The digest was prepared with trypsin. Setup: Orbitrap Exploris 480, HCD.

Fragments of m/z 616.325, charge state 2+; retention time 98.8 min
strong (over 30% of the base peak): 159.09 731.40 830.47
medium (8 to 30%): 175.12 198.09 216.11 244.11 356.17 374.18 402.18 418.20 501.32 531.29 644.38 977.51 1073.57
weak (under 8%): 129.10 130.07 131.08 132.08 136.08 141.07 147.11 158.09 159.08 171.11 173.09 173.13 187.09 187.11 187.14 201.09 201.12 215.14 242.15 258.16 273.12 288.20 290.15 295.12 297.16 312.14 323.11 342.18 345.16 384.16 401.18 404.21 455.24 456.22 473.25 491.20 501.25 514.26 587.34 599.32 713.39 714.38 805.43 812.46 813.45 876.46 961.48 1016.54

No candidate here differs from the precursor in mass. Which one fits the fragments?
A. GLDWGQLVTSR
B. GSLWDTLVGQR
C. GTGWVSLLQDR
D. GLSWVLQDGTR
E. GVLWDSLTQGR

Best fit: C
Matched b and y ions stand at 2 for A, 1 for B, 12 for C, 2 for D and 1 for E.

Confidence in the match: 0.99
Ions assigned: 175.12: y1+, 290.15: y2+, 418.20: y3+, 531.29: y4+, 644.38: y5+, 731.40: y6+, 830.47: y7+, 1016.54: y8+, 1073.57: y9+, 159.08: b2+, 402.18: b4+, 501.25: b5+, 158.09: y1-NH3+, 273.12: y2-NH3+, 401.18: y3-NH3+, 514.26: y4-NH3+, 713.39: y6-H2O+, 714.38: y6-NH3+, 812.46: y7-H2O+, 813.45: y7-NH3+, 141.07: b2-H2O+, 198.09: b3-H2O+, 384.16: b4-H2O+, 131.08: a2+, 374.18: a4+, 473.25: a5+, 173.13: internal-SL-CO, 187.11: internal-VS, 201.12: internal-SL, 216.11: internal-GW-CO, 242.15: internal-LQ, 244.11: internal-GW, 345.16: internal-TGW, 159.09: imm. W